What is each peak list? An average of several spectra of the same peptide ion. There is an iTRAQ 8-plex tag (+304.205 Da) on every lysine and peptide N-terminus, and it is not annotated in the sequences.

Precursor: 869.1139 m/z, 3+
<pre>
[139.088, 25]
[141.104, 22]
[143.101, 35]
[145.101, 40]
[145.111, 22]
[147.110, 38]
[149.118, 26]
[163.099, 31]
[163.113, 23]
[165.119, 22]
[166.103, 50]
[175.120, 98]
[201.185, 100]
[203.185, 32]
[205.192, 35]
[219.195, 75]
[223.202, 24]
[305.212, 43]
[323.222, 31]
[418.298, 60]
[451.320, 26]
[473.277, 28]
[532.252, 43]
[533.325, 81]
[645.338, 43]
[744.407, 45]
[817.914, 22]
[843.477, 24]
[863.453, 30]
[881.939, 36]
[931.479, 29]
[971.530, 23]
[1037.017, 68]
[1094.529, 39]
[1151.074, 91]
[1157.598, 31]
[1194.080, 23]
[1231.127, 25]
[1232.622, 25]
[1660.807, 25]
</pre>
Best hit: LDQAGRPYNEGEQVVIGGNER
Reliability: 0.99
Alternatives: none
Calculated monoisotopic mass: 2604.3199 Da | Backbone bonds with an ion: 10 of 20 | Protein: Thymidine kinase (tdk, P23331) | Stretches of unproven order: Q3-R6, P7-E10, G11-E12, G17-E20
What each peak is: 175.120 [y1]; 305.212 [cleaved tag]; 418.298 [b1]; 473.277 [b6 2+]; 532.252 [y5]; 533.325 [b2]; 645.338 [y6]; 744.407 [y7]; 817.914 [b12 2+]; 843.477 [y8]; 863.453 [p-NH3 3+]; 881.939 [b13 2+]; 931.479 [b14 2+]; 971.530 [y9]; 1037.017 [y19 2+]; 1094.529 [y20 2+]; 1157.598 [y11]; 1660.807 [y15]

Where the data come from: The sample was prepared from Escherichia coli. These are HCD spectra.